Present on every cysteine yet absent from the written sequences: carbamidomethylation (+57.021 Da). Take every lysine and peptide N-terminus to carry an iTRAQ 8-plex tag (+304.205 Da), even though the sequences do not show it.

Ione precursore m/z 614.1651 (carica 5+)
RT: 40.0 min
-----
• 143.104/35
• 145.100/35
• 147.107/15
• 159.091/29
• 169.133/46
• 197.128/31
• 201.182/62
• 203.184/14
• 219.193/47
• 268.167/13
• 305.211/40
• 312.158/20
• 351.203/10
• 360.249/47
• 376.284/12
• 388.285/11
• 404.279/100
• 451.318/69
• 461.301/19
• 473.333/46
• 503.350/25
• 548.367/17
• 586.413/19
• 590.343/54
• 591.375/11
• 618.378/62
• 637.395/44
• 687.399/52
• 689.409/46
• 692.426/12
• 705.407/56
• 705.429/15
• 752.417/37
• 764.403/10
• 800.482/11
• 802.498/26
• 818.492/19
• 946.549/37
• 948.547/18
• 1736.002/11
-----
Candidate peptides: {"VVDSLQLTGTKPVATPVDWK": 0.99}
Elemental formula: C119[13C]21H232N33[15N]3O39
Monoisotopic mass: 3065.7893 Da
Intensity explained: 56%
Cleavages seen: 10 of 19
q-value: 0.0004
Species: Mus musculus
Observed mass: 3065.789 Da
Order not fixed by the main ion series: L7-T15, P16-V17
Matched peaks: 451.318: y1 | 637.395: y2 | 752.417: y3 | 948.547: y5 | 404.279: b1 | 503.350: b2 | 618.378: b3 | 705.407: b4 | 818.492: b5 | 946.549: b6 | 687.399: b4-H2O | 800.482: b5-H2O | 376.284: a1 | 169.133: internal-PV-CO | 197.128: internal-PV | 268.167: internal-PVA | 591.375: internal-GTK | 692.426: internal-TGTK | 159.091: imm W | 305.211: whole tag

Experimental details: The material is from Mus musculus. Experimental condition: material: cultured fibroblast cells; time: 24 h treatment; medium: DMEM with 10% fetal bovine serum; mixed in run: normal NIH-3T3 and Ras-transformed NIH-3T3 cells treated with vehicle (DMSO), geldanamycin, PU-H71 or pochoxime A. Digestion of the proteins employed trypsin. Spectrometer: TripleTOF 5600.